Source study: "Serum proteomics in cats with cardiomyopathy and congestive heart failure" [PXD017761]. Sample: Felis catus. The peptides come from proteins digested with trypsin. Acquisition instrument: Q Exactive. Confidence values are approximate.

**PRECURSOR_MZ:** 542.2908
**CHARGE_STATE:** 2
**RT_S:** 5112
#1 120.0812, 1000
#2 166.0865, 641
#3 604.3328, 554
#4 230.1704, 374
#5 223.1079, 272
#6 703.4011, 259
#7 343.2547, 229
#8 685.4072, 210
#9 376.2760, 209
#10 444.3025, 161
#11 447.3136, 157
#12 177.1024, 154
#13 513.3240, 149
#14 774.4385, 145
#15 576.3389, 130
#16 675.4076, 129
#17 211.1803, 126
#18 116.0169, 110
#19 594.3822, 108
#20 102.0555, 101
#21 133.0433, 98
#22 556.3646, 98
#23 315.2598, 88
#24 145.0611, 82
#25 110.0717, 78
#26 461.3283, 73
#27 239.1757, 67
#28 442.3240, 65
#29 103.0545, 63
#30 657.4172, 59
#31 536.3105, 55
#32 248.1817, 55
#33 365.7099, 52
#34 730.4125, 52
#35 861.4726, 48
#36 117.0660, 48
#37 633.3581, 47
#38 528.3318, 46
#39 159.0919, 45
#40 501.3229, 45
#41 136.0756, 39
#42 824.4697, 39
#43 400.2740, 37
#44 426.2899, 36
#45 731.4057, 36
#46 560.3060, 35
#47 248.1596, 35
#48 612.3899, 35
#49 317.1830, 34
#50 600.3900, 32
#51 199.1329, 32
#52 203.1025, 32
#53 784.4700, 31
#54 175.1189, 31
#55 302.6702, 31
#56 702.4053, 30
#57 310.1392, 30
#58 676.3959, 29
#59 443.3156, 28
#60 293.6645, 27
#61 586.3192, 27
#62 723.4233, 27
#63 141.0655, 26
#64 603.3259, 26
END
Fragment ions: y1 +F (166.0865); y2 +G (223.1079); y3 +S (310.1392); b1 +(tmt)-L (343.2547); b2 +T (444.3025); b3 +C(cam) (604.3328); b4 +V (703.4011); b5 +A (774.4385); b6 +S (861.4726); b2-H2O (426.2899); b3-H2O (586.3192); a1 (315.2598); a3 (576.3389); a4 (675.4076); int. SG-CO (117.0660); int. SG (145.0611); immonium F (120.0812); immonium C(cam) (133.0433); intact tag (230.1704)
Call: (tmt)-LTC(cam)VASGF
How sure: 99%
PTMs: a TMT 6/10/11-plex tag on the N-terminus and carbamidomethylation on C3
Formula: C45[13C]4H79N10[15N]O14S
Monoisotopic mass: 1082.5633 Da
Precursor error: +3.4 ppm
Backbone bonds with an ion: 7 of 7
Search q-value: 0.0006
Residues whose order the peaks leave open: none